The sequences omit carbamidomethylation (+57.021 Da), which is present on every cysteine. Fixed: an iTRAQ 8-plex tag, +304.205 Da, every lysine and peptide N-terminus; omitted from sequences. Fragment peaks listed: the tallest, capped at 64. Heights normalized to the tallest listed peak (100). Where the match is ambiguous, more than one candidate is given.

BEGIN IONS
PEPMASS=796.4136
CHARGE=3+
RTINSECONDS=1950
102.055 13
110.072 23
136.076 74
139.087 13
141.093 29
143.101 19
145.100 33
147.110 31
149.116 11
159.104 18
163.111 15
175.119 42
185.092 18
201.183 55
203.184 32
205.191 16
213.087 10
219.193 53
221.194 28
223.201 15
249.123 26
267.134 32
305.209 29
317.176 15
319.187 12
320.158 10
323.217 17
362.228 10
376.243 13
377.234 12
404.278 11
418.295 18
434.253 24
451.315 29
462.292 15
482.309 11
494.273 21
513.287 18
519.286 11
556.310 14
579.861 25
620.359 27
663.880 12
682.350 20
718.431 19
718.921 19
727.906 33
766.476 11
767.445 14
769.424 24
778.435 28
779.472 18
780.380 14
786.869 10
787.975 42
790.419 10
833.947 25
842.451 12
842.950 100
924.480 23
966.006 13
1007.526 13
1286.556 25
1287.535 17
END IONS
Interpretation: AKDSTQSQTEYTTAFT, almost certain
Formula: C89[13C]14H163N25[15N]2O37 | Calculated mass: 2386.2114 Da | Share of listed intensity explained: 31% | Measured neutral mass: 2386.219 Da
Peak assignments: [(267.134, "y2+"), (462.292, "b3++"), (620.359, "b6++"), (663.880, "b7++"), (727.906, "b8++"), (778.435, "b9++"), (842.950, "b10++"), (924.480, "b11++"), (102.055, "y1-H2O+"), (249.123, "y2-H2O+"), (320.158, "y3-H2O+"), (769.424, "b9-H2O++"), (833.947, "b10-H2O++"), (966.006, "b12-H2O++"), (136.076, "imm(Y)")]

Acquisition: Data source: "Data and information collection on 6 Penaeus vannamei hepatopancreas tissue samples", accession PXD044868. Sample from Penaeus vannamei. Protease used: trypsin. Acquisition instrument: Q Exactive HF.